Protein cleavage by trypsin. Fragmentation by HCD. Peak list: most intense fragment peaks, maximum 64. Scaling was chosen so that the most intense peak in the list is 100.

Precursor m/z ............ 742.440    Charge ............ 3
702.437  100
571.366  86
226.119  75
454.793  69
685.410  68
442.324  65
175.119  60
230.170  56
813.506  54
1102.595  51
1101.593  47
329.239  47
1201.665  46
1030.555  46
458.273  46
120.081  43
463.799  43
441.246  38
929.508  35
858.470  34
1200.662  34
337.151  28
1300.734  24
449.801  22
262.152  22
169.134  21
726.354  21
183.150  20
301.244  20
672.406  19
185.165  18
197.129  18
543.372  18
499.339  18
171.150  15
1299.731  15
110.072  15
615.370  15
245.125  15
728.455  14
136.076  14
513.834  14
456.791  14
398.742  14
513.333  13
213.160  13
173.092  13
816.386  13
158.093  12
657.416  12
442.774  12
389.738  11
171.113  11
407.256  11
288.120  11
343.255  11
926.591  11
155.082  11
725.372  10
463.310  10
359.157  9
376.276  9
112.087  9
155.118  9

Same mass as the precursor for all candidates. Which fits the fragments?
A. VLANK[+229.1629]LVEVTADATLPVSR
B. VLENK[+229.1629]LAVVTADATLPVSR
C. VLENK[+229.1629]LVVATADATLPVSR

Choice C, VLENK[+229.1629]LVVATADATLPVSR.

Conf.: almost certain
Assigned peaks:
112.087 imm. R-NH3
155.082 AT-H2O internal
158.093 y1-NH3
169.134 PV-CO internal
171.113 VA internal
173.092 AT internal
175.119 y1
185.165 a2
197.129 PV internal
213.160 b2
230.170 whole tag
245.125 y2-NH3
262.152 y2
288.120 TAD internal
359.157 ATAD internal
398.742 b5-NH3(2+)
407.256 b5(2+)
441.246 y4-NH3
454.793 b6-H2O(2+)
458.273 y4
463.799 b6(2+)
513.333 b7(2+)
513.834 b7(2+) iso1
672.406 y6
813.506 b5
858.470 y8
926.591 b6
929.508 y9
1030.555 y10
1101.593 y11
1102.595 y11 iso1
1200.662 y12
1201.665 y12 iso1
1299.731 y13
1300.734 y13 iso1